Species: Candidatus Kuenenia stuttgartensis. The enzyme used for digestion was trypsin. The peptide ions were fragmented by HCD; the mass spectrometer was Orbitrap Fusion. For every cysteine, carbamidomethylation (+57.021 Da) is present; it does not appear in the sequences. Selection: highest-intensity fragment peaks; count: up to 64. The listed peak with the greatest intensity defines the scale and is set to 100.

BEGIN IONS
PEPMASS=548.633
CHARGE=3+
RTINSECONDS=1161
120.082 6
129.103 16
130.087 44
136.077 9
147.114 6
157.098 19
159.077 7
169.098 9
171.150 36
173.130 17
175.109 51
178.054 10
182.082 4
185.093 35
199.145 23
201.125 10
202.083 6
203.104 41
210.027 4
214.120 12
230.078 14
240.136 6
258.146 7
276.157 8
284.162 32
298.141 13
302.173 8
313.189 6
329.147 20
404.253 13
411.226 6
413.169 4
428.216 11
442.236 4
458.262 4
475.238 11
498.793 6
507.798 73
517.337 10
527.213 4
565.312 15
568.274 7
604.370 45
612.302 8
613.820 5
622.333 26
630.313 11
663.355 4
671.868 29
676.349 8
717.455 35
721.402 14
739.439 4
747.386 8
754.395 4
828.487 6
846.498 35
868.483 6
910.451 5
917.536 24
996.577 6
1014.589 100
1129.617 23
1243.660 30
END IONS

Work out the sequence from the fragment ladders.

From precursor m/z 548.633 and charge 3+, the neutral mass comes to 1642.877 Da.

y ladder (C-terminus first), start = water + proton (19.018):
y1 147.114: +128.096 = K
y2 276.157: +129.043 = E
y3 404.253: +128.096 = K
y4 517.337: +113.084 = L/I
y5 604.370: +87.033 = S
y6 717.455: +113.085 = L/I
y7 846.498: +129.043 = E
y8 917.536: +71.038 = A
y9 1014.589: +97.053 = P
y10 1129.617: +115.028 = D
y11 1243.660: +114.043 = N
Mass difference, last y ion to MH+: 400.22 = an unread stretch

b ions: N-terminus first, starting mass one proton (1.007):
b2 203.104: +202.097 = perhaps A + M, or T + T (order unknown)
b3 302.173: +99.069 = V
b(n) 630.313: +328.140 = an unread stretch

From b 302.173, y 1243.660 and the neutral mass: 99.06 = V

Combined: <gap 202.097>VVNDPAELSLKEK. These steps give only the mass of each gap. Leu and Ile weigh the same, so both are written L.

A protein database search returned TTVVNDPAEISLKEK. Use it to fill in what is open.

TT accounts for the 202.097 gap (calc. 202.095).
Whole peptide: calculated 1642.878 Da, measured 1642.877.

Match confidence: 99%
Peak identities: [(1014.589, "y9"), (507.798, "y9^2"), (175.109, "a2"), (604.370, "y5"), (130.087, "y1-NH3"), (203.104, "b2"), (171.150, "int VV-CO"), (185.093, "b2-H2O"), (717.455, "y6"), (846.498, "y7"), (284.162, "b3-H2O"), (1243.660, "y11"), (671.868, "y12^2"), (622.333, "y11^2"), (917.536, "y8"), (199.145, "int VV"), (1129.617, "y10"), (329.147, "int VND"), (173.130, "int TV-CO"), (129.103, "y1-H2O"), (565.312, "y10^2"), (721.402, "y13^2"), (230.078, "int ND"), (298.141, "int PAE"), (404.253, "y3"), (214.120, "int VN"), (428.216, "int VVND"), (630.313, "b6"), (201.125, "int TV"), (517.337, "y4"), (169.098, "int PA"), (302.173, "b3"), (276.157, "y2"), (612.302, "b6-H2O"), (258.146, "y2-H2O"), (147.114, "y1"), (411.226, "int PAEI"), (828.487, "y7-H2O"), (313.189, "int VVN"), (996.577, "y9-H2O"), (202.083, "int ND-CO"), (498.793, "y9-H2O^2"), (613.820, "y11-NH3^2"), (663.355, "y12-NH3^2"), (413.169, "int DPAE"), (458.262, "int SLKE")]